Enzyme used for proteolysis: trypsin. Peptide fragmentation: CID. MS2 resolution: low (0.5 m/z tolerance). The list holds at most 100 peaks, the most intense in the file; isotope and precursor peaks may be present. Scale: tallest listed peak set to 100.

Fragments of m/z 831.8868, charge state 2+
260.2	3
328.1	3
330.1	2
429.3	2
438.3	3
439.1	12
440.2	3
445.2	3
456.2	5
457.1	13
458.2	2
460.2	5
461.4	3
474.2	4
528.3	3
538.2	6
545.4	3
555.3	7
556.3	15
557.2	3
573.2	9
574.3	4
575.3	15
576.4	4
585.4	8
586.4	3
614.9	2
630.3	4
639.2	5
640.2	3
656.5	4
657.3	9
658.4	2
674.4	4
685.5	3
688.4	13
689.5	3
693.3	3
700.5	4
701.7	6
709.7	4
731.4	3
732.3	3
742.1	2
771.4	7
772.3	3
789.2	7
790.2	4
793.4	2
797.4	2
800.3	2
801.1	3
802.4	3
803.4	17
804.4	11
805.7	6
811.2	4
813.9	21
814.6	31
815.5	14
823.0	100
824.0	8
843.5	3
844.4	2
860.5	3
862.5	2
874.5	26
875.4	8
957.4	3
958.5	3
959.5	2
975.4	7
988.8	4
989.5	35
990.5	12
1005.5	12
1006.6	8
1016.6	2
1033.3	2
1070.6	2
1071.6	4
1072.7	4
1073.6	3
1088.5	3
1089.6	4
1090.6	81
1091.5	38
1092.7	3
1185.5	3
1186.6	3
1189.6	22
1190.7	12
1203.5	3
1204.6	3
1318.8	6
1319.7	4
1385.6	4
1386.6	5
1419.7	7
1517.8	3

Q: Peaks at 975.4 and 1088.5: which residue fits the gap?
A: That is a gap of 113.1, so it matches leucine or isoleucine (L/I) (residue mass 113.1).

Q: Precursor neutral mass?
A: The m/z less the proton mass (1.00728), all multiplied by 2, is 1661.759 Da.

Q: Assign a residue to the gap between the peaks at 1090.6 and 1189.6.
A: For a gap of 99.0, the match is valine (V), with residue mass 99.1.

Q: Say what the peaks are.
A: 260.2 y2+; 328.1 b3-NH3+; 456.2 b4-H2O+; 457.1 b4-NH3+; 458.2 b4-NH3+ iso1; 460.2 y4+; 474.2 b4+; 555.3 b5-H2O+; 556.3 b5-NH3+; 573.2 b5+; 574.3 b5+ iso1; 575.3 y5+; 576.4 y5+ iso1; 657.3 b6-NH3+; 658.4 b6-NH3+ iso1; 674.4 b6+; 688.4 y6+; 689.5 y6+ iso1; 803.4 y7+; 804.4 y7+ iso1; 823.0 p-H2O++; 874.5 y8+; 875.4 y8+ iso1; 957.4 b9-H2O+; 975.4 b9+; 989.5 y9+; 990.5 y9+ iso1; 1088.5 b10+; 1090.6 y10+; 1091.5 y10+ iso1; 1185.5 b11-H2O+; 1189.6 y11+; 1190.7 y11+ iso1; 1203.5 b11+; 1204.6 b11+ iso1; 1385.6 b13-H2O+; 1386.6 b13-NH3+; 1419.7 y13+; 1517.8 y14-NH3+

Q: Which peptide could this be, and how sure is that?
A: QDTEVTDADIDAEIK
Certainty: 99%
Competing matches: nothing close

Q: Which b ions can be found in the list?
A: b4, b5, b6, b9, b10 and b11.

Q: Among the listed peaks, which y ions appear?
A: y2, y4, y5, y6, y7, y8, y9, y10, y11 and y13.

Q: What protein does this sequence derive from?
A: Trigger factor (tig, A0A1M6FL79, Butyrivibrio fibrisolvens), residues 129 to 143.